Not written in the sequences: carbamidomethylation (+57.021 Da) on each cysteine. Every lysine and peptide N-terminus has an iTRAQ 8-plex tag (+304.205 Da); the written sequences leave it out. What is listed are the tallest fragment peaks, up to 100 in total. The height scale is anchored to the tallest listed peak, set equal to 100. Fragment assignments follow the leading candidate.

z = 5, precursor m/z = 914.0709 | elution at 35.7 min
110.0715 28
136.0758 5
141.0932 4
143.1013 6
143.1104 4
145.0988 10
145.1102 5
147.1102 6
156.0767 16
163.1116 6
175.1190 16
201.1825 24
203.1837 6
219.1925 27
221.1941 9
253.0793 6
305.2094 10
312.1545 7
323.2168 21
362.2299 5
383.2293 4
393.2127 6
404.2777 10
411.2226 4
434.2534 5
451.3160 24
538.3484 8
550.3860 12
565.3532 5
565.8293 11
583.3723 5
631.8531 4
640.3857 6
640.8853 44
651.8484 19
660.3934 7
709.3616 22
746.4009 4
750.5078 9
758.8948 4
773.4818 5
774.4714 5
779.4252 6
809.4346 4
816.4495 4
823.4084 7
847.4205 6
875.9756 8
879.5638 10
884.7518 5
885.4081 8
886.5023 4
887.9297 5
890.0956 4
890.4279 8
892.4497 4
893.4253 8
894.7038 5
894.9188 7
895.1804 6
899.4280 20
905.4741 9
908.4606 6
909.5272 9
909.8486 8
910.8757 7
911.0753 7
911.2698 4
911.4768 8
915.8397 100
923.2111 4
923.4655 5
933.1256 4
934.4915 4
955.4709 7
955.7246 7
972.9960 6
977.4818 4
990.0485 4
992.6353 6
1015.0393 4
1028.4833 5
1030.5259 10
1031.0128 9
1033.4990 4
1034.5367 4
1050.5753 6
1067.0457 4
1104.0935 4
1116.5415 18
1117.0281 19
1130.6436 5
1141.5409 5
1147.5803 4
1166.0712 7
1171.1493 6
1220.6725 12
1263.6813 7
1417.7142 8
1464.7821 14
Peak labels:
110.0715 immonium H
434.2534 b1
451.3160 y1
550.3860 y2
565.3532 y7++
631.8531 b9++
746.4009 y18+++
750.5078 y4
779.4252 y19+++
886.5023 y14++
908.4606 b15++
972.9960 b16++
992.6353 y6
1015.0393 y16++
1050.5753 y17++
Proposed sequence: ESLASQSVRPAAEGQENGDVHAEQTQGPSTAHLESLVK
Est. probability: 0.90
Modified residues: only the fixed ones
Elemental formula: C178[13C]14H313N57[15N]2O69
Precursor mass error: -0.6 ppm
Cleavages seen: 14 of 37
Protein: Putative ribosome-binding protein 1-like isoform X11 (C7M84_012482, A0A423UA04)
Protein positions: 613-650
Protein's organism: Penaeus vannamei
Order not fixed by the main ion series: S2-R9, P10-Q15, N17-D19, E23-Q24, T25-A31, L33-E34, S35-L36

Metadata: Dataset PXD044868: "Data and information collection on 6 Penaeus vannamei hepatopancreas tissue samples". Source species: Penaeus vannamei. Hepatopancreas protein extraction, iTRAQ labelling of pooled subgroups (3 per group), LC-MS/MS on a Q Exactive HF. Proteins were subjected to digestion with trypsin. Instrument for these spectra: Q Exactive HF.